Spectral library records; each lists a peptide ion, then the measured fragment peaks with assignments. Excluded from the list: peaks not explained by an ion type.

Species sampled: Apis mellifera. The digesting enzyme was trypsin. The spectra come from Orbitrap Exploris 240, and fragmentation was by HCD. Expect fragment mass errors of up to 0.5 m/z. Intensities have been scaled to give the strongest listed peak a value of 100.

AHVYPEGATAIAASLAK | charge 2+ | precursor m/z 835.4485
1) m/z 136.15: 8 (Imm-Y)
2) m/z 147.20: 6 (y1)
3) m/z 181.18: 10 (a2)
4) m/z 192.13: 15 (b2-NH3)
5) m/z 209.13: 100 (b2)
6) m/z 218.20: 6 (y2)
7) m/z 308.25: 83 (b3)
8) m/z 418.34: 4 (y4)
9) m/z 443.24: 5 (a4)
10) m/z 471.26: 5 (b4)
11) m/z 489.33: 4 (y5)
12) m/z 499.26: 4 (b10++)
13) m/z 560.39: 7 (y6)
14) m/z 1199.73: 8 (y13)
Estimated probability: 0.99

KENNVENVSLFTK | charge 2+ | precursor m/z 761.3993
1) m/z 129.18: 100 (y1-H2O)
2) m/z 147.24: 46 (y1)
3) m/z 230.23: 27 (a2 or y2-H2O)
4) m/z 240.17: 38 (b2-H2O)
5) m/z 248.29: 77 (y2)
6) m/z 258.24: 26 (b2)
7) m/z 372.27: 16 (b3)
8) m/z 395.34: 58 (y3)
9) m/z 396.32: 15 (y3 isotope)
10) m/z 469.22: 26 (b4-NH3)
11) m/z 508.35: 22 (y4)
12) m/z 568.32: 14 (b5-NH3)
13) m/z 585.42: 17 (b5)
14) m/z 595.44: 33 (y5)
15) m/z 596.37: 14 (y5 isotope)
16) m/z 808.51: 14 (y7)
17) m/z 937.64: 25 (y8)
18) m/z 1014.58: 15 (b9)
19) m/z 1264.77: 14 (y11)
Estimated probability: 0.99

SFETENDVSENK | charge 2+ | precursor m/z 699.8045
1) m/z 120.27: 11 (Imm-F)
2) m/z 147.30: 3 (y1)
3) m/z 207.26: 100 (a2)
4) m/z 217.22: 2 (b2-H2O)
5) m/z 235.21: 24 (b2)
6) m/z 244.22: 5 (y2-NH3)
7) m/z 261.28: 14 (y2)
8) m/z 364.27: 5 (b3)
9) m/z 372.25: 4 (y3-H2O)
10) m/z 390.32: 4 (y3)
11) m/z 460.24: 5 (y4-NH3)
12) m/z 477.32: 24 (y4)
13) m/z 478.26: 5 (y4 isotope)
14) m/z 576.41: 10 (y5)
15) m/z 788.40: 2 (y7-NH3)
16) m/z 805.48: 9 (y7)
17) m/z 934.57: 6 (y8)
18) m/z 935.52: 3 (y8 isotope)
19) m/z 1035.60: 11 (y9)
20) m/z 1036.61: 6 (y9 isotope)
21) m/z 1146.65: 4 (y10-H2O)
22) m/z 1164.63: 7 (y10)
23) m/z 1165.60: 4 (y10 isotope)
Estimated probability: 0.99

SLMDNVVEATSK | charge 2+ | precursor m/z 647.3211
1) m/z 129.20: 15 (y1-H2O)
2) m/z 147.14: 12 (y1)
3) m/z 173.19: 100 (a2)
4) m/z 183.26: 6 (b2-H2O)
5) m/z 201.18: 42 (b2)
6) m/z 217.14: 7 (y2-NH3)
7) m/z 234.25: 12 (y2)
8) m/z 335.28: 12 (y3)
9) m/z 388.22: 6 (y4-H2O)
10) m/z 406.26: 17 (y4)
11) m/z 517.27: 7 (y5-H2O)
12) m/z 535.37: 17 (y5)
13) m/z 634.42: 26 (y6)
14) m/z 635.38: 7 (y6 isotope)
15) m/z 733.51: 6 (y7)
16) m/z 847.49: 10 (y8)
17) m/z 962.58: 12 (y9)
18) m/z 963.56: 7 (y9 isotope)
19) m/z 1093.62: 12 (y10)
20) m/z 1094.62: 6 (y10 isotope)
Estimated probability: 0.99

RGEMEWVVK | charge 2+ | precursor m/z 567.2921
1) m/z 129.20: 66 (a1)
2) m/z 130.12: 81 (y1-NH3)
3) m/z 147.19: 94 (y1)
4) m/z 159.18: 89 (Imm-W)
5) m/z 197.17: 12 (b2-NH3)
6) m/z 228.22: 13 (y2-H2O)
7) m/z 246.24: 56 (y2)
8) m/z 343.23: 14 (b3)
9) m/z 345.25: 12 (y3)
10) m/z 474.26: 14 (b4)
11) m/z 575.34: 12 (a5)
12) m/z 603.31: 86 (b5)
13) m/z 604.25: 20 (b5 isotope)
14) m/z 761.42: 29 (a6)
15) m/z 789.44: 100 (b6)
16) m/z 790.41: 33 (b6 isotope)
17) m/z 888.49: 67 (b7)
18) m/z 889.51: 32 (b7 isotope)
19) m/z 987.58: 16 (b8)
Estimated probability: 0.99